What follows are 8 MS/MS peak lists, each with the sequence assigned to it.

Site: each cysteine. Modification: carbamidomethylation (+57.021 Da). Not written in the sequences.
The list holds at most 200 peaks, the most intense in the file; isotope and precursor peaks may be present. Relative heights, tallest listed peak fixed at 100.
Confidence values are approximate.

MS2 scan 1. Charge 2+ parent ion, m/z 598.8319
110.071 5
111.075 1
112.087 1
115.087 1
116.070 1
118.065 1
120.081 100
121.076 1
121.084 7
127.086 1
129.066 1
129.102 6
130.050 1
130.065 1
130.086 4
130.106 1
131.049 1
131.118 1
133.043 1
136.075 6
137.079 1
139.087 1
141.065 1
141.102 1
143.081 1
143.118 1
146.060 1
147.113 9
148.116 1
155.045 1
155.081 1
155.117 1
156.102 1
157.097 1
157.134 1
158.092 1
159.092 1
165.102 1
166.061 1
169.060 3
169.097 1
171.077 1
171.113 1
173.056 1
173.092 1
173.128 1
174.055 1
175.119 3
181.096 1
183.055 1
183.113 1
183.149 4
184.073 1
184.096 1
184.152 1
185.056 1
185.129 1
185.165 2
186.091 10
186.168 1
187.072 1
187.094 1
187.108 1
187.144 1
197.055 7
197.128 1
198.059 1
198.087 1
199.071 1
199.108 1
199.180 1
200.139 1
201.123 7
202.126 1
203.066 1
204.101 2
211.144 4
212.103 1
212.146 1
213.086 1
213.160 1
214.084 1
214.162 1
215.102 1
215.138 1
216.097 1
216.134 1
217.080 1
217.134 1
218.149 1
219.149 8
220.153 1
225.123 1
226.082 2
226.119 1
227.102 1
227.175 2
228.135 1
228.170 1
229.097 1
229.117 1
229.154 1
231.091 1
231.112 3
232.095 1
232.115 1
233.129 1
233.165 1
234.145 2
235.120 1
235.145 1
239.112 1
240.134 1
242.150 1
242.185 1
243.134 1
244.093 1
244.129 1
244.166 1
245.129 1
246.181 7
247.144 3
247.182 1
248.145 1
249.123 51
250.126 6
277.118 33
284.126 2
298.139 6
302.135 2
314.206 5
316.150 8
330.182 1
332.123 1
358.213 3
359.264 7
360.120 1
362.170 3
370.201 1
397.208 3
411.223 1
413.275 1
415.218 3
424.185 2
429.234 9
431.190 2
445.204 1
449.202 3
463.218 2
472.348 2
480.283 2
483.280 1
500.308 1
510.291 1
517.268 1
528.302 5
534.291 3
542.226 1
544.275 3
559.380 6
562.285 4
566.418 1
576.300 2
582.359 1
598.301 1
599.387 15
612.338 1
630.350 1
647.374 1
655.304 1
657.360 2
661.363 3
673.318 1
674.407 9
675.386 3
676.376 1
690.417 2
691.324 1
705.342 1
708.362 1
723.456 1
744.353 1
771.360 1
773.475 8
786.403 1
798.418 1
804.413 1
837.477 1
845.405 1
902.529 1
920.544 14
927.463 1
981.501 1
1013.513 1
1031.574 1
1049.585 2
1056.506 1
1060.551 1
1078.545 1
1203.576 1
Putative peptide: FEFVDSLLVK (99%)
Mods: none
Theoretical neutral mass: 1195.6489 Da
Annotation: 120.081: Imm-F, 121.084: Imm-F M+1, 129.102: y1-H2O, 130.086: y1-NH3, 147.113: y1, 148.116: y1 M+1, 173.128: int(SL-CO), 183.113: int(SL-H2O), 185.056: int(DS-H2O), 185.165: int(LV-CO), 186.168: int(LV-CO) M+1, 187.108: int(VD-CO), 199.180: int(LL-CO), 201.123: int(SL), 202.126: int(SL) M+1, 203.066: int(DS), 213.160: int(LV), 214.162: int(LV) M+1, 215.102: int(VD), 219.149: int(FV-CO), 220.153: int(FV-CO) M+1, 227.175: int(LL), 228.170: y2-H2O, 229.154: y2-NH3, 246.181: y2, 247.144: int(FV), 247.182: y2 M+1, 248.145: int(FV) M+1, 249.123: a2, 250.126: a2 M+1, 277.118: b2, 298.139: int(DSL-H2O), 302.135: int(VDS), 314.206: int(SLL), 316.150: int(DSL), 359.264: y3, 362.170: int(FVD), 413.275: int(SLLV), 415.218: int(VDSL), 424.185: b3, 429.234: int(DSLL), 449.202: int(FVDS), 472.348: y4, 559.380: y5, 674.407: y6, 773.475: y7, 902.529: y8-H2O, 920.544: y8, 1031.574: y9-H2O, 1049.585: y9

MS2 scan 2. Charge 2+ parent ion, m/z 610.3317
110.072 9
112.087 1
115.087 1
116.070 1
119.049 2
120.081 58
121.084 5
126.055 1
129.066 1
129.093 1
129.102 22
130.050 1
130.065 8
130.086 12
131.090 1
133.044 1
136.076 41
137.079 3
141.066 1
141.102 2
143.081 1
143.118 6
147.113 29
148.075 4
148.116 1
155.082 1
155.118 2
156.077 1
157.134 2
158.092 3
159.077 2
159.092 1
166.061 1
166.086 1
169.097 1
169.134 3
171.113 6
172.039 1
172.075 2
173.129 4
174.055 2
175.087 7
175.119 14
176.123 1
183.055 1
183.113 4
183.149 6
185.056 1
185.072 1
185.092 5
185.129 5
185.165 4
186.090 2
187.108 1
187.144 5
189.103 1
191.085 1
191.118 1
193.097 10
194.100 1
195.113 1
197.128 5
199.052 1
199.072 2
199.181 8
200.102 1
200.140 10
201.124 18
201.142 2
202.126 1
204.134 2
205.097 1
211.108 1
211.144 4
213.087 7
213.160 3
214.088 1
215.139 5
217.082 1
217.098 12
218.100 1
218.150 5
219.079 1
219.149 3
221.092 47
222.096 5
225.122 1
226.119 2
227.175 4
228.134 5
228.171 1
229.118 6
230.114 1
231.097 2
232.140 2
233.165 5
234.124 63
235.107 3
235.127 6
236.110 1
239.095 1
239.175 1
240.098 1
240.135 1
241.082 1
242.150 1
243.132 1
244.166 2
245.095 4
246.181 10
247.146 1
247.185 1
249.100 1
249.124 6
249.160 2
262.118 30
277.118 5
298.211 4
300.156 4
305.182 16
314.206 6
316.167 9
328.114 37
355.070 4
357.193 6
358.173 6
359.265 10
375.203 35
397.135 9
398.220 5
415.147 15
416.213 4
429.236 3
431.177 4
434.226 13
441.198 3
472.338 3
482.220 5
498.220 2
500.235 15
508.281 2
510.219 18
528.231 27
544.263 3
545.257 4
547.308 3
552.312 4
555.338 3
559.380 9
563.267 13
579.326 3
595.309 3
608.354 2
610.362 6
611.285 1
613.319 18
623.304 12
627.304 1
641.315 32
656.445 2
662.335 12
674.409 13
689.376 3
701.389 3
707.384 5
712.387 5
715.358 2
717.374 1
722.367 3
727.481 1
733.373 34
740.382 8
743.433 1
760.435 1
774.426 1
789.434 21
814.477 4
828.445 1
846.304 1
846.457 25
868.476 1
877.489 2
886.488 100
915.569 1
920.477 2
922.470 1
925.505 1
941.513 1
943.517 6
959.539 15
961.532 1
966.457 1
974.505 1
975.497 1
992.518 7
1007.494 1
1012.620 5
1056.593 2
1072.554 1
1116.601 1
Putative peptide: YGIPDDSLLVK (99%)
Mods: none
Theoretical neutral mass: 1218.6496 Da
Annotation: 129.102: y1-H2O, 130.086: y1-NH3, 131.090: y1-NH3 M+1, 136.076: Imm-Y, 137.079: Imm-Y M+1, 147.113: y1, 148.116: y1 M+1, 193.097: a2, 194.100: a2 M+1, 221.092: b2, 222.096: b2 M+1, 228.171: y2-H2O, 246.181: y2, 247.185: y2 M+1, 314.206: int(SLL), 316.167: b3-H2O, 328.114: int(PDD), 359.265: y3, 415.147: int(PDDS), 429.236: int(DSLL), 431.177: int(DDSL), 441.198: int(IPDD), 528.231: int(PDDSL), 559.380: y5, 641.315: int(PDDSLL), 674.409: y6, 789.434: y7, 868.476: y8-H2O, 886.488: y8, 1056.593: y10

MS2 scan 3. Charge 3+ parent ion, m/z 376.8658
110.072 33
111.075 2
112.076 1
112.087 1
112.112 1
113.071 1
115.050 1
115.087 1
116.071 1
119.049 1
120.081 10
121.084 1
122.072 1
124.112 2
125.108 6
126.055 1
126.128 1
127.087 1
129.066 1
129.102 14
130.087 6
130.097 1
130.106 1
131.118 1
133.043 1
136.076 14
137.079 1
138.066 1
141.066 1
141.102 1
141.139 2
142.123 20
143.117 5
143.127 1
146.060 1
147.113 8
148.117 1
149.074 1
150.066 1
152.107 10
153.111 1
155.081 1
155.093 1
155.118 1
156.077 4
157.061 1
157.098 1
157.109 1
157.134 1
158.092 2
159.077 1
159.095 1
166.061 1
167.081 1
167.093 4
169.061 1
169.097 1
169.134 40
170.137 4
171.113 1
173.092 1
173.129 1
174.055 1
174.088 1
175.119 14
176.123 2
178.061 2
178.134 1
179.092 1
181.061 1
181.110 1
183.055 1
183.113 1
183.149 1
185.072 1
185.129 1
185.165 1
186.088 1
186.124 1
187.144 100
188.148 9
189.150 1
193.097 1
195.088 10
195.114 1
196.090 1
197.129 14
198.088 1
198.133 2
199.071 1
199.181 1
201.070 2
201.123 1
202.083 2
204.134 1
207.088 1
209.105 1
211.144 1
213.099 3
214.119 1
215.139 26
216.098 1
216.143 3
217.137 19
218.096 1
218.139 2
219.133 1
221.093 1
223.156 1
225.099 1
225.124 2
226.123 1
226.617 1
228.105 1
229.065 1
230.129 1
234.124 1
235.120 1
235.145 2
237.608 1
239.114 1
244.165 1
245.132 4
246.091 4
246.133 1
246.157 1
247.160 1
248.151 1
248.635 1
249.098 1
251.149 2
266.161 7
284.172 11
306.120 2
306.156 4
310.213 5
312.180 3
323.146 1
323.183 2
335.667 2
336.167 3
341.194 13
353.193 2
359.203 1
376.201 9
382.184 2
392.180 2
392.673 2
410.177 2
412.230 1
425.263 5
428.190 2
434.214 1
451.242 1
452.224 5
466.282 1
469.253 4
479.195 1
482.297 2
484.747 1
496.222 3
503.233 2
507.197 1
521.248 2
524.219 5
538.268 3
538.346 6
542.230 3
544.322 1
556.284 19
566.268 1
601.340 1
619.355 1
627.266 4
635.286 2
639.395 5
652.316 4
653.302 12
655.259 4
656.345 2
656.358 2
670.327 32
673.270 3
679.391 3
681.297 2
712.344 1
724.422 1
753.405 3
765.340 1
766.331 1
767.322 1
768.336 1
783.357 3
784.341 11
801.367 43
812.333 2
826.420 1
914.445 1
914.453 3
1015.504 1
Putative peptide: LTLMNSQGHK (99%)
Mods: none
Theoretical neutral mass: 1127.5757 Da
Annotation: 110.072: Imm-H, 111.075: Imm-H M+1, 129.102: y1-H2O, 130.087: y1-NH3, 130.106: y1-H2O M+1, 147.113: y1, 148.117: y1 M+1, 158.092: int(QG-CO), 159.095: int(QG-CO) M+1, 167.093: int(GH-CO), 174.088: int(NS-CO), 186.088: int(QG), 187.144: a2, 188.148: a2 M+1, 189.150: a2 M+2, 195.088: int(GH), 196.090: int(GH) M+1, 197.129: b2-H2O, 198.088: int(SQ-H2O), 198.133: b2-H2O M+1, 202.083: int(NS), 215.139: b2, 216.098: int(SQ), 216.143: b2 M+1, 217.137: int(LM-CO), 218.096: int(MN-CO), 218.139: int(LM-CO) M+1, 226.617: y4-NH3^2, 245.132: int(LM), 246.091: int(MN), 246.133: int(LM) M+1, 266.161: y2-H2O, 284.172: y2, 310.213: b3-H2O, 323.146: int(QGH), 323.183: y3-H2O, 335.667: y6^2, 341.194: y3, 392.180: y7-H2O^2, 392.673: y7-NH3^2, 410.177: int(SQGH), 451.242: y4-H2O, 452.224: y4-NH3, 469.253: y4, 538.268: y5-H2O, 556.284: y5, 652.316: y6-H2O, 653.302: y6-NH3, 670.327: y6, 783.357: y7-H2O, 784.341: y7-NH3, 801.367: y7, 914.453: y8, 1015.504: y9

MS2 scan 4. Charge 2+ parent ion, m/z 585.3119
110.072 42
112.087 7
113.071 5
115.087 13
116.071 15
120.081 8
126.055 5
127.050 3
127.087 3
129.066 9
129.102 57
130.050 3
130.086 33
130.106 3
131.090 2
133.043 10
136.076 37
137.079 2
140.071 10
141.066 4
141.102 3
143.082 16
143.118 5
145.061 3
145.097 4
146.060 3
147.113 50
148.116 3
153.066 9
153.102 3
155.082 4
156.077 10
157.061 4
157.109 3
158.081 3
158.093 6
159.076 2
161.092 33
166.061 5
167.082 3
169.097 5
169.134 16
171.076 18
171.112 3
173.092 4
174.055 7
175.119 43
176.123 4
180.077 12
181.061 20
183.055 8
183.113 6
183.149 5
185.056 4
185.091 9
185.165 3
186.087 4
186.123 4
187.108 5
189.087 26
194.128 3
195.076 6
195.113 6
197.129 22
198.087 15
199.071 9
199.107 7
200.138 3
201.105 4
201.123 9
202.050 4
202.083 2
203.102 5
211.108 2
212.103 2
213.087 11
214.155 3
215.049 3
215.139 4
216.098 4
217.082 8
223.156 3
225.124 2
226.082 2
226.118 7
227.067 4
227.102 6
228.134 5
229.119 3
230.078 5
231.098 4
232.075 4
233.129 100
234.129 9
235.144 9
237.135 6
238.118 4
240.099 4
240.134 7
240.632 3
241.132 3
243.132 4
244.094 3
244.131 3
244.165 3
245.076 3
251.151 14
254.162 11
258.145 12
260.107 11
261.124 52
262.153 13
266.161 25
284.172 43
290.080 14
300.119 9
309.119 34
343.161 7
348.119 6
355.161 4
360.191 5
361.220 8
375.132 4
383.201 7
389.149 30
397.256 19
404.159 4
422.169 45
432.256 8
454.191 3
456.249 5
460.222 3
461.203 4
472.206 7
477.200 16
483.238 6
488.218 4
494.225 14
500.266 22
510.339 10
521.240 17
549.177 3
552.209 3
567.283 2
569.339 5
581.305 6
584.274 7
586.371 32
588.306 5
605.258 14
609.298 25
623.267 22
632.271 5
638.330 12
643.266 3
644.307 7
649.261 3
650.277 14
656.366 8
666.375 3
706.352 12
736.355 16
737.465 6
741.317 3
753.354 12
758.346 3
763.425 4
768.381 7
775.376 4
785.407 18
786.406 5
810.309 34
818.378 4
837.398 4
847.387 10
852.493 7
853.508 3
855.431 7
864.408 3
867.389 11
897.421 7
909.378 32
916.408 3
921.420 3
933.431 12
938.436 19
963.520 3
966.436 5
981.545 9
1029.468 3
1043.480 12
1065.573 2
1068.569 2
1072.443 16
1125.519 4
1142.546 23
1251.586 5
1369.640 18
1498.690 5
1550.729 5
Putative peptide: TSEDNLIIHK (99%)
Mods: none
Theoretical neutral mass: 1168.6088 Da
Annotation: 110.072: Imm-H, 129.102: y1-H2O, 130.086: y1-NH3, 130.106: y1-H2O M+1, 131.090: y1-NH3 M+1, 147.113: y1, 148.116: y1 M+1, 161.092: a2, 171.076: b2-H2O, 189.087: b2, 266.161: y2-H2O, 284.172: y2, 300.119: b3-H2O, 397.256: y3, 510.339: y4, 737.465: y6, 852.493: y7, 963.520: y8-H2O, 981.545: y8, 1068.569: y9

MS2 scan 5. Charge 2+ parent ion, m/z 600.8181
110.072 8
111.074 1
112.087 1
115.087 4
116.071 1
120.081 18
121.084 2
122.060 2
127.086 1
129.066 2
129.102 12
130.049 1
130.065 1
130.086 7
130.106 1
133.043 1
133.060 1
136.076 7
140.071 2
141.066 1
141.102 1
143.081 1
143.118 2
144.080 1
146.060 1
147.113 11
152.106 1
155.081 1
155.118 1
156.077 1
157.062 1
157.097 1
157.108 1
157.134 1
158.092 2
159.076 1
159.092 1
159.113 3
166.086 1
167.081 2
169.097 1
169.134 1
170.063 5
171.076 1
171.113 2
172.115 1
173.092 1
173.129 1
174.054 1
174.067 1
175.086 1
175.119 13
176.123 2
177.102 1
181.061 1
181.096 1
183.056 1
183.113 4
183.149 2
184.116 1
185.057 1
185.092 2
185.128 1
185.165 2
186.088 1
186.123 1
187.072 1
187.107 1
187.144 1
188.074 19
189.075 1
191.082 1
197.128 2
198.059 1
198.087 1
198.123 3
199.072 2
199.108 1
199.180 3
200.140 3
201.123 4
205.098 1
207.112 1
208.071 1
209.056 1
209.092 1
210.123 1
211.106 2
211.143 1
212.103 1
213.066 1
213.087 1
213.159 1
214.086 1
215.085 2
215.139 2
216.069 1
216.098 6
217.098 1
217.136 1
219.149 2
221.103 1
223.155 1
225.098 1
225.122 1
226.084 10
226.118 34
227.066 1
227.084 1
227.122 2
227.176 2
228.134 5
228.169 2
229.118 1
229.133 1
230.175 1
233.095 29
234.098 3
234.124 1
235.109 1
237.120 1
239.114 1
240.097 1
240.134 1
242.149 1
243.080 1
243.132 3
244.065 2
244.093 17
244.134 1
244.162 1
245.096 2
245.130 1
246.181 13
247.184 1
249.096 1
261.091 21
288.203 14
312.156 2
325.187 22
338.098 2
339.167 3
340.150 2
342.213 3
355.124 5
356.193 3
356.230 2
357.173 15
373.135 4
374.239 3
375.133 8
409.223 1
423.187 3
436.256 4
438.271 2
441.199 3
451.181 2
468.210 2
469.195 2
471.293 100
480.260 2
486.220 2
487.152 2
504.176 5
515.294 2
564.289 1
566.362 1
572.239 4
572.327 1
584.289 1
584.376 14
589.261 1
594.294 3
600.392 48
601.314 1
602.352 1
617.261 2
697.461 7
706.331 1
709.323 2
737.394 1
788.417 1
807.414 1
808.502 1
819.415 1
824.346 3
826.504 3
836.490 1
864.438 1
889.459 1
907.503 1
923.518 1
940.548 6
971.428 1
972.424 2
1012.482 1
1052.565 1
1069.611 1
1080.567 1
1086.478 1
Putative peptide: MENELIPQVK (99%)
Mods: none
Theoretical neutral mass: 1199.6220 Da
Annotation: 129.102: y1-H2O, 130.086: y1-NH3, 147.113: y1, 228.169: y2-H2O, 233.095: a2, 234.098: a2 M+1, 243.080: b2-H2O, 246.181: y2, 247.184: y2 M+1, 261.091: b2, 325.187: int(PQV), 355.124: int(ENE-H2O), 356.230: y3-H2O, 373.135: int(ENE), 374.239: y3, 375.133: b3, 438.271: int(IPQV), 471.293: y4, 486.220: int(ENEL), 487.152: b4-NH3, 504.176: b4, 584.376: y5, 589.261: a5, 617.261: b5, 697.461: y6, 826.504: y7, 923.518: y8-NH3, 940.548: y8, 1052.565: y9-NH3

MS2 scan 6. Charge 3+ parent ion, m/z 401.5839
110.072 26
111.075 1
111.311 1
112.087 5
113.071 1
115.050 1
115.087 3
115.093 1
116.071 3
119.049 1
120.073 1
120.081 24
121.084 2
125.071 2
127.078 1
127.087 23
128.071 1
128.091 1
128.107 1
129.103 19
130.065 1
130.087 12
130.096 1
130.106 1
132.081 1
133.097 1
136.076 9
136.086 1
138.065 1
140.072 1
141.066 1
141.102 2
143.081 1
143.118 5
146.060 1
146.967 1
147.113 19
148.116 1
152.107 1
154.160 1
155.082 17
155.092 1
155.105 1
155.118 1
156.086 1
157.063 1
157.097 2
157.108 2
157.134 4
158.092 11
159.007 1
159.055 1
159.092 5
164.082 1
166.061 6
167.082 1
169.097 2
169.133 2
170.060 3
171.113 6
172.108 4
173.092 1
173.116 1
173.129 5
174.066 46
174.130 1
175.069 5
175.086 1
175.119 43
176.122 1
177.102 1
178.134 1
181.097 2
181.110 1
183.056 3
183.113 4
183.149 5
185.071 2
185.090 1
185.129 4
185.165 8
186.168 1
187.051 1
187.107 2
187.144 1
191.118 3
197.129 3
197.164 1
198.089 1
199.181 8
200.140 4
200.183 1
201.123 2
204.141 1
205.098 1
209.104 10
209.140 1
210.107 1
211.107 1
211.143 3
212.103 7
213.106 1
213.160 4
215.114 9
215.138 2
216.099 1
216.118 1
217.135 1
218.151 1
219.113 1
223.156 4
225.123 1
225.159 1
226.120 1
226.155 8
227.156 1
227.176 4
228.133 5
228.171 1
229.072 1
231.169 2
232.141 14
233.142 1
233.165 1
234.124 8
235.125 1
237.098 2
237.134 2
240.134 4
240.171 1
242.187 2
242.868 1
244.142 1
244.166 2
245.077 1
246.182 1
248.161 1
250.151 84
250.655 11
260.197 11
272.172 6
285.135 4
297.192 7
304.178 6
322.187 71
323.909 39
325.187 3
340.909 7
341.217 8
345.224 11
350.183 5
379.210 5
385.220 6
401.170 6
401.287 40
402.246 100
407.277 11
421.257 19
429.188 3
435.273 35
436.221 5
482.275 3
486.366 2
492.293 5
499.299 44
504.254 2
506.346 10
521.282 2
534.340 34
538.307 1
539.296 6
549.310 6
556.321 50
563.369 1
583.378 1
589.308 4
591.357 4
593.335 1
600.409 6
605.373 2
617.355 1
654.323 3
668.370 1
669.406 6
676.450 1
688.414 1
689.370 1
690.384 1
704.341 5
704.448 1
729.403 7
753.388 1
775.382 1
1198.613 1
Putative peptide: LHAIVIGPGLGR (99%)
Mods: none
Theoretical neutral mass: 1201.7295 Da
Annotation: 110.072: Imm-H, 111.075: Imm-H M+1, 112.087: Imm-R-NH3, 127.087: int(GP-CO), 128.091: int(GP-CO) M+1, 143.118: int(IG-CO), 155.082: int(GP), 157.108: y1-H2O, 157.134: int(AI-CO), 158.092: y1-NH3, 171.113: int(IG), 173.116: y3^2, 175.119: y1, 176.122: y1 M+1, 181.110: int(HA-CO), 185.129: int(AI), 185.165: int(IV-CO), 186.168: int(IV-CO) M+1, 209.104: int(HA), 210.107: int(HA) M+1, 212.103: int(GPG), 213.106: int(GPG) M+1, 213.160: int(IV), 215.114: y2-NH3, 216.118: y2-NH3 M+1, 223.156: a2, 228.133: int(GLG), 232.141: y2, 233.142: y2 M+1, 250.151: y5^2, 250.655: y5^2 M+1, 304.178: b3-H2O, 322.187: b3, 325.187: int(IGPG), 345.224: y3, 385.220: y4-NH3, 407.277: a4, 421.257: int(HAIV), 435.273: b4, 482.275: y5-NH3, 499.299: y5, 506.346: a5, 534.340: b5, 539.296: y6-NH3, 556.321: y6, 669.406: y7, 676.450: a7, 704.448: b7

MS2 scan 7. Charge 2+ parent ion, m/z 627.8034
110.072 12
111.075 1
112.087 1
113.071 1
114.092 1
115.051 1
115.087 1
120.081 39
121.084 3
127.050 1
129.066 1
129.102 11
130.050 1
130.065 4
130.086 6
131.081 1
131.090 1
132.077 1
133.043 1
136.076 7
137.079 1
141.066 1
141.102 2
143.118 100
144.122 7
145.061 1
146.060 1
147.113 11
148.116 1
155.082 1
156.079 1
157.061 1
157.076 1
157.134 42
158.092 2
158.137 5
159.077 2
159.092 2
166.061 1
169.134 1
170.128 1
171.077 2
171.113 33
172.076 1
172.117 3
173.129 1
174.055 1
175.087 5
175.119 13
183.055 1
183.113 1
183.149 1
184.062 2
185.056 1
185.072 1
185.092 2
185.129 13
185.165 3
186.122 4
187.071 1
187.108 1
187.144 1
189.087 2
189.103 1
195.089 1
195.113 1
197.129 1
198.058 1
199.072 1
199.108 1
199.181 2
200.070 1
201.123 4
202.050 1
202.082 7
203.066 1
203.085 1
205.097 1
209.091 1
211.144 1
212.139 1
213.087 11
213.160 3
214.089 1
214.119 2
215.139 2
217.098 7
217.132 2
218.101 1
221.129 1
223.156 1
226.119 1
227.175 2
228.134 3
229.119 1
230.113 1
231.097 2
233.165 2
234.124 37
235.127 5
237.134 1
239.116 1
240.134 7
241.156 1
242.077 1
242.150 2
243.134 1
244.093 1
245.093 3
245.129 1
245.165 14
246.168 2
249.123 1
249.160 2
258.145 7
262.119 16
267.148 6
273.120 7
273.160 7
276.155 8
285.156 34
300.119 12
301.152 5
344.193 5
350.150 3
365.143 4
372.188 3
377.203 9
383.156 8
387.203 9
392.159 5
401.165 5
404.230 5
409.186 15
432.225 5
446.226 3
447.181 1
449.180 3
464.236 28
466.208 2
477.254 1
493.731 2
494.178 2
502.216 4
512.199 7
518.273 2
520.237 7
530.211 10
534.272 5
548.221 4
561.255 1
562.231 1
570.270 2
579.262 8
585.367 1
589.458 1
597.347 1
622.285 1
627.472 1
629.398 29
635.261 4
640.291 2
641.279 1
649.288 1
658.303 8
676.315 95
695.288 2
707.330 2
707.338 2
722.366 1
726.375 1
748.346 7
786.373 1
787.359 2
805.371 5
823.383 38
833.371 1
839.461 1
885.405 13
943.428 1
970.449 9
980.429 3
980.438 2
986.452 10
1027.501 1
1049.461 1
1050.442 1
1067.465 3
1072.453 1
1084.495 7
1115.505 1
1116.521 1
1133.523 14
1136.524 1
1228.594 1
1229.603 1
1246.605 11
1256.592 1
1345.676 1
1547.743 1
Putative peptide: GINFFPDSTEK (99%)
Mods: none
Theoretical neutral mass: 1253.5928 Da
Annotation: 120.081: Imm-F, 121.084: Imm-F M+1, 129.102: y1-H2O, 130.086: y1-NH3, 131.090: y1-NH3 M+1, 143.118: a2, 144.122: a2 M+1, 147.113: y1, 148.116: y1 M+1, 171.077: int(ST-H2O), 171.113: b2, 172.117: b2 M+1, 185.056: int(DS-H2O), 185.092: int(PD-CO), 189.087: int(ST), 203.066: int(DS), 213.087: int(PD), 214.089: int(PD) M+1, 217.132: int(FP-CO), 228.134: int(IN), 231.097: int(TE), 234.124: int(NF-CO), 235.127: int(NF-CO) M+1, 245.129: int(FP), 258.145: y2-H2O, 262.119: int(NF), 267.148: b3-H2O, 276.155: y2, 285.156: b3, 300.119: int(PDS), 377.203: y3, 401.165: int(PDST), 404.230: a4, 409.186: int(NFF), 432.225: b4, 446.226: y4-H2O, 464.236: y4, 530.211: int(PDSTE), 561.255: y5-H2O, 562.231: y5-NH3, 579.262: y5, 658.303: y6-H2O, 676.315: y6, 805.371: y7-H2O, 823.383: y7, 970.449: y8, 1067.465: y9-NH3, 1084.495: y9

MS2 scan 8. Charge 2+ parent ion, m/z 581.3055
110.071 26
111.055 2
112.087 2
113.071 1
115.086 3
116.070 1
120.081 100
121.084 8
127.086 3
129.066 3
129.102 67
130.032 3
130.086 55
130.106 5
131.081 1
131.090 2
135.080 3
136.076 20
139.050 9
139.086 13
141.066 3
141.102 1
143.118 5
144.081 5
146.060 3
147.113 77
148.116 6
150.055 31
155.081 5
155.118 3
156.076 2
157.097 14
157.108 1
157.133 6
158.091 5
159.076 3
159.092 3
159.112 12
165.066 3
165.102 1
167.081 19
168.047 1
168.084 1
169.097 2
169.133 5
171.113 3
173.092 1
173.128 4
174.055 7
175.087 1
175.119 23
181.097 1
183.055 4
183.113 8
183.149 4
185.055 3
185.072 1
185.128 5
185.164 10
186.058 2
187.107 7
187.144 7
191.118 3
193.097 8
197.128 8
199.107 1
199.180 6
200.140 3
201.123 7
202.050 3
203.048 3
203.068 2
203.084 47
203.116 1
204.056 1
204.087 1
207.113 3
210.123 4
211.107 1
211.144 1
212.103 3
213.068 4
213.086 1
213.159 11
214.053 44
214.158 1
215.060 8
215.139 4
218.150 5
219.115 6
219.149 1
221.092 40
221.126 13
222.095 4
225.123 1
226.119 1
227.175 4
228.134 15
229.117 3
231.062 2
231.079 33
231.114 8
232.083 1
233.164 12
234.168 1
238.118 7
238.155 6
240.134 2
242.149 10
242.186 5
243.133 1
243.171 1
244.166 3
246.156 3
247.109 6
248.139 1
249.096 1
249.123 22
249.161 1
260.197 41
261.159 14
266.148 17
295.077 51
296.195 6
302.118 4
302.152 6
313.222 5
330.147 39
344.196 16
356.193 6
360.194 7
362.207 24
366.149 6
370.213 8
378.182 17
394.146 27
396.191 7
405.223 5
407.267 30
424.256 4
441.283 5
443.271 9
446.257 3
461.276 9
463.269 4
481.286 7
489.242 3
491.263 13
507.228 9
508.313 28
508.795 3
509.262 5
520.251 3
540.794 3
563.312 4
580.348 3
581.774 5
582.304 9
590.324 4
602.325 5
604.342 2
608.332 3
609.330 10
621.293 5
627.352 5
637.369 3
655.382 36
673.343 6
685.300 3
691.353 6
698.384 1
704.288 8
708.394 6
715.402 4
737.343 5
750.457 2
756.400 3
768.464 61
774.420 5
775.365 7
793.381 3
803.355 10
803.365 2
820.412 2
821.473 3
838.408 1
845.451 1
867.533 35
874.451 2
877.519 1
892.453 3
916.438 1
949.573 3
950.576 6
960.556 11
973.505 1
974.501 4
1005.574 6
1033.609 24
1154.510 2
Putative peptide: M(ox)M(ox)VLFTFLK (99%)
Mods: oxidation on M1 and oxidation on M2
Theoretical neutral mass: 1160.5974 Da
Annotation: 120.081: Imm-F, 121.084: Imm-F M+1, 129.102: y1-H2O, 130.086: y1-NH3, 130.106: y1-H2O M+1, 131.090: y1-NH3 M+1, 147.113: y1, 148.116: y1 M+1, 231.079: b2-CH4SO, 232.083: b2-CH4SO M+1, 242.186: y2-H2O, 243.171: y2-NH3, 260.197: y2, 295.077: b2, 330.147: b3-CH4SO, 344.196: int(LFT-H2O), 360.194: int(M(ox)VL), 362.207: int(LFT), 366.149: a3, 378.182: int(FTF-H2O), 394.146: b3, 396.191: int(FTF), 407.267: y3, 461.276: int(VLFT), 507.228: b4, 508.313: y4, 637.369: y5-H2O, 655.382: y5, 750.457: y6-H2O, 768.464: y6, 867.533: y7

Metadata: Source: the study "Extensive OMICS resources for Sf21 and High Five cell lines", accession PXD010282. The study covers Spodoptera frugiperda and Trichoplusia ni. Proteolytic enzyme: trypsin. Processing: isotope clusters collapsed and converted to charge 1; other peaks left as measured.